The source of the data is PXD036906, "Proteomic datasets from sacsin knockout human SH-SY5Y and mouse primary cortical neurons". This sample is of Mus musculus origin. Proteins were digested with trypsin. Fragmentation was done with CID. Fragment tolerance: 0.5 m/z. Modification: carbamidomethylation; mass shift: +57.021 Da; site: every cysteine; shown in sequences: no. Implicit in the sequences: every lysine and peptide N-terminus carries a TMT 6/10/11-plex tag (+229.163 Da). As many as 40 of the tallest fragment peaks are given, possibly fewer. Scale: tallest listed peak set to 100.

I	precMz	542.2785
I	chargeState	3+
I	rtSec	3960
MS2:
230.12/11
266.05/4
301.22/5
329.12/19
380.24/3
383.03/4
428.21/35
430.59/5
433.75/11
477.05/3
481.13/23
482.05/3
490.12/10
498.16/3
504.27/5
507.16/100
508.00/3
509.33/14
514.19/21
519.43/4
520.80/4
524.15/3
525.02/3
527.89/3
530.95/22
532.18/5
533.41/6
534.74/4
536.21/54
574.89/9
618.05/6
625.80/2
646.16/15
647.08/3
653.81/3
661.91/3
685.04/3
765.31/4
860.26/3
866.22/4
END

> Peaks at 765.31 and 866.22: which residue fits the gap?
The spacing comes out at 100.91. That corresponds to threonine (T), residue mass 101.05.

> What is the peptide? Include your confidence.
DCIFTIDPSTAR
Conf.: 99%

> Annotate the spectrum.
prec-H2O+++ (536.21) | b6-H2O++ (481.13) | y5 (530.95) | y5-NH3 (514.19) | y3-H2O (329.12) | y6 (646.16) | b5++ or y4 (433.75) | b6++ (490.12) | b3 (618.05) | y9++ (504.27) | y8++ (430.59) | y5++ (266.05) | b5 (866.22) | b4 (765.31) | y6 iso1 (647.08) | y8 (860.26) | y7++ (380.24) | a2 (477.05)